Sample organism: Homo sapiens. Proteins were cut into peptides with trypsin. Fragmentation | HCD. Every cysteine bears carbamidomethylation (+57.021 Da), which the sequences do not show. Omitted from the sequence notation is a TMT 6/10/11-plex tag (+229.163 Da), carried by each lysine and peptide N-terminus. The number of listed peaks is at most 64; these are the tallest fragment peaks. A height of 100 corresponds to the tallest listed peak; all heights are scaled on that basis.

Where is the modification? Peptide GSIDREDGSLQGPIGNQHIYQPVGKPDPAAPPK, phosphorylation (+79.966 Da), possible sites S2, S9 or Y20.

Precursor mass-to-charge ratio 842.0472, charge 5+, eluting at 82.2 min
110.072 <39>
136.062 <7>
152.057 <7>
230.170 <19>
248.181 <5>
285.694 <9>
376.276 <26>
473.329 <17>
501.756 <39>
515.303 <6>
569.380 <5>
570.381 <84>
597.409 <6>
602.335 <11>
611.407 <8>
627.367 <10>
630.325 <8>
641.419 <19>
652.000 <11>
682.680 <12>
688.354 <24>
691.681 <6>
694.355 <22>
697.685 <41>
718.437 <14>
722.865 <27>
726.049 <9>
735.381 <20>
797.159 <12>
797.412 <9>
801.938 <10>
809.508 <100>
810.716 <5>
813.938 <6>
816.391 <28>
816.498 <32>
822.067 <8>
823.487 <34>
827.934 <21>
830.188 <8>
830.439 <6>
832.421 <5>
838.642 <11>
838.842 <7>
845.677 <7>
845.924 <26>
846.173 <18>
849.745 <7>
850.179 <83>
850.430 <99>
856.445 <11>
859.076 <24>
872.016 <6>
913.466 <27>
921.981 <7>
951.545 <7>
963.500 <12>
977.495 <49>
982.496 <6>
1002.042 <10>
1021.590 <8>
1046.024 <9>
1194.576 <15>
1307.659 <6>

Site: Y20. Peptide: GSIDREDGSLQGPIGNQHIY[+79.9663]QPVGKPDPAAPPK. The modification must be on Y20, not on S9, to fit b18³⁺ at 697.685, b12²⁺ at 722.865 and b17²⁺ at 977.495. b7²⁺ at 501.756, b18³⁺ at 697.685 and b17²⁺ at 977.495 can be explained by Y20 but not by S2.

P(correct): 99%
Explained peaks:
  110.072 imm H
  230.170 tag ion
  285.694 y3²⁺
  376.276 y1
  473.329 y2
  501.756 b7²⁺
  570.381 y3
  602.335 b4
  611.407 internal PVGK
  627.367 internal GKPD
  630.325 b10²⁺
  641.419 y4
  694.355 b11²⁺
  697.685 b18³⁺
  718.437 y10²⁺
  722.865 b12²⁺
  735.381 b19³⁺
  809.508 y6
  816.391 b20³⁺
  816.498 y12²⁺
  823.487 internal PVGKPD
  827.934 b14²⁺
  838.642 p-NH3⁵⁺
  838.842 p-NH3⁵⁺ isotope
  856.445 b15²⁺
  859.076 b21³⁺
  872.016 y13-NH3²⁺
  913.466 b16²⁺
  977.495 b17²⁺
  1002.042 y14²⁺
  1021.590 y8
  1046.024 b18²⁺